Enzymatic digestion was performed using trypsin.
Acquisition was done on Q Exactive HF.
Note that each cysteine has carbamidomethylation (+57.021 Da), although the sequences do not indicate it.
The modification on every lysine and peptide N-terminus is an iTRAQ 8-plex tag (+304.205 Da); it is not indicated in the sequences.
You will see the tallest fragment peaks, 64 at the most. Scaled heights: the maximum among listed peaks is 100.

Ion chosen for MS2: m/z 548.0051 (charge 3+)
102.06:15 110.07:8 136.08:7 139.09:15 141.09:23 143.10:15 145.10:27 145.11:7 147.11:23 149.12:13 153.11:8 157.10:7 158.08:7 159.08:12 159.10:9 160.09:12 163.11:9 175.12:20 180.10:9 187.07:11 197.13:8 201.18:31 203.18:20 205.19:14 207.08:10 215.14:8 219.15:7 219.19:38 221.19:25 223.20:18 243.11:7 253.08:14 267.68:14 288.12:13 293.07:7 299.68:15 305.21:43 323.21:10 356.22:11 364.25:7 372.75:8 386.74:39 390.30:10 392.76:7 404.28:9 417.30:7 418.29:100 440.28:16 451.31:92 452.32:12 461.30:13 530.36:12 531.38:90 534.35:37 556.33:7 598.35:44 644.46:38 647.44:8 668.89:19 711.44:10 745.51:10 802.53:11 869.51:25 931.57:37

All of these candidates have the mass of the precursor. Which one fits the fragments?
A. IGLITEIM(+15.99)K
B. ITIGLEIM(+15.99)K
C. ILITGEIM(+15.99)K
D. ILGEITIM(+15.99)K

Answer C: ILITGEIM(+15.99)K. Compare the matched b and y ions: 8 for A, 8 for B, 11 for C and 9 for D.

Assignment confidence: almost certain
Interpreted peaks: 102.06 is E immonium, 267.68 is y2-CH4SO++, 288.12 is int TGE, 299.68 is y2++, 356.22 is y3++, 390.30 is a1+, 418.29 is b1+, 451.31 is y1+, 531.38 is b2+, 534.35 is y2-CH4SO+, 598.35 is y2+, 644.46 is b3+, 647.44 is y3-CH4SO+, 711.44 is y3+, 745.51 is b4+, 802.53 is b5+, 931.57 is b6+